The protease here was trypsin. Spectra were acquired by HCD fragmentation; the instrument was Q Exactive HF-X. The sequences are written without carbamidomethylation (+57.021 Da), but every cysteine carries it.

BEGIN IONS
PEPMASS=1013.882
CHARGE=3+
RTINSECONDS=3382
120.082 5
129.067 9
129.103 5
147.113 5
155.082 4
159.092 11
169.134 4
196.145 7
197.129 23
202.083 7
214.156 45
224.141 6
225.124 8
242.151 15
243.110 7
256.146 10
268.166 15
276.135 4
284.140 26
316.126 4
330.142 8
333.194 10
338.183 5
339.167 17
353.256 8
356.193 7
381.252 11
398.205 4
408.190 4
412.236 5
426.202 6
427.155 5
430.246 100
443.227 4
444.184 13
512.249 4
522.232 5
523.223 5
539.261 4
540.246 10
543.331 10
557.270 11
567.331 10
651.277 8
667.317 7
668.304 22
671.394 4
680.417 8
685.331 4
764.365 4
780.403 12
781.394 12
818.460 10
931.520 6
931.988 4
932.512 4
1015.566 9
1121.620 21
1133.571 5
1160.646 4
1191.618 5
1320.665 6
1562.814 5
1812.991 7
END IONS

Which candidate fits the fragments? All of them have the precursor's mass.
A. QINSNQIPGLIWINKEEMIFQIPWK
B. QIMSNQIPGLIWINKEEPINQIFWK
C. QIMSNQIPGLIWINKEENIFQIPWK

A, that is, QINSNQIPGLIWINKEEMIFQIPWK.

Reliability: secure, 99%
Annotated peaks: 120.082 immonium F; 129.103 y1-H2O; 147.113 y1; 155.082 internal PG; 159.092 immonium W; 202.083 internal NS; 214.156 a2; 224.141 b2-H2O; 225.124 b2-NH3; 242.151 b2; 243.110 internal NQ; 256.146 internal PW-CO; 268.166 internal IPG; 276.135 internal FQ; 284.140 internal PW; 316.126 internal NSN; 330.142 internal SNQ; 333.194 y2; 338.183 b3-H2O; 339.167 b3-NH3; 356.193 b3; 381.252 internal IPGL; 412.236 y3-H2O; 426.202 b4-NH3; 430.246 y3; 443.227 b4; 444.184 internal NSNQ; 539.261 b5-H2O; 540.246 b5-NH3; 543.331 y4; 557.270 b5; 567.331 internal PGLIW; 667.317 b6-H2O; 668.304 b6-NH3; 671.394 y5; 680.417 internal PGLIWI; 685.331 b6; 780.403 b7-H2O; 781.394 b7-NH3; 818.460 y6; 1121.620 y18++; 1160.646 b11-H2O; 1191.618 y9; 1320.665 y10; 1562.814 y12